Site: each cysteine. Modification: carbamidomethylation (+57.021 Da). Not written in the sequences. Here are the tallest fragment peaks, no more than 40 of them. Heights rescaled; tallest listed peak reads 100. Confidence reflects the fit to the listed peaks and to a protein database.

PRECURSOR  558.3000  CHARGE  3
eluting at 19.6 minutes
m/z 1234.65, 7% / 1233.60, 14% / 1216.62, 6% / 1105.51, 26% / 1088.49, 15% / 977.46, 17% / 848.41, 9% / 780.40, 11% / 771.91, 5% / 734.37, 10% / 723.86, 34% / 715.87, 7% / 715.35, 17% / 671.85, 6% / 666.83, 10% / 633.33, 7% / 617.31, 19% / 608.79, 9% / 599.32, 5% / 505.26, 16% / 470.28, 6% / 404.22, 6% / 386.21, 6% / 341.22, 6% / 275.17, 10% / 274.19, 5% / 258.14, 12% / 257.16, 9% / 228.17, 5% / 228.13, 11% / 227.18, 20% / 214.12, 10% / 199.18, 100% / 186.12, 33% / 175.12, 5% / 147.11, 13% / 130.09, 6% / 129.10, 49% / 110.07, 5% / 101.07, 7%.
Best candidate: LINVKQENTQTEQK
Estimated probability: 0.99
Alternative assignments: nothing close
Mods: none; Molecular formula: C70H121N21O26; Calculated monoisotopic mass: 1671.8792 Da; Explained intensity: 89%; Protein's organism: Homo sapiens; Order not shown by the fragments: none
What each peak is: {"imm. Q": 101.07, "y1-H2O": 129.10, "y1-NH3": 130.09, "y1": 147.11, "int NV-CO": 186.12, "a2": 199.18, "int NV": 214.12, "b2": 227.18, "int IN": 228.13, "y2-H2O": 257.16, "y2-NH3": 258.14, "y2": 275.17, "b3": 341.22, "y3-H2O": 386.21, "y3": 404.22, "y4": 505.26, "y10-NH3^2": 608.79, "y10^2": 617.31, "y5": 633.33, "y11^2": 666.83, "y12-NH3^2": 715.35, "y12^2": 723.86, "y6": 734.37, "y13^2": 780.40, "y7": 848.41, "y8": 977.46, "y9-NH3": 1088.49, "y9": 1105.51, "y10": 1233.60}

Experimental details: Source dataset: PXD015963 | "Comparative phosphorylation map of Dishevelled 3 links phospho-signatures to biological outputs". Organism: Homo sapiens. Recorded for this sample: strain: HEK293T; material: cells, anti-FLAG immunoprecipitate (DVL3 gel band); genotype: FLAG-DVL3 overexpression; treatment: CK1ε co-expression; extract: unenriched digest. Proteins were cut into peptides with trypsin. Setup: LTQ Orbitrap Elite, HCD.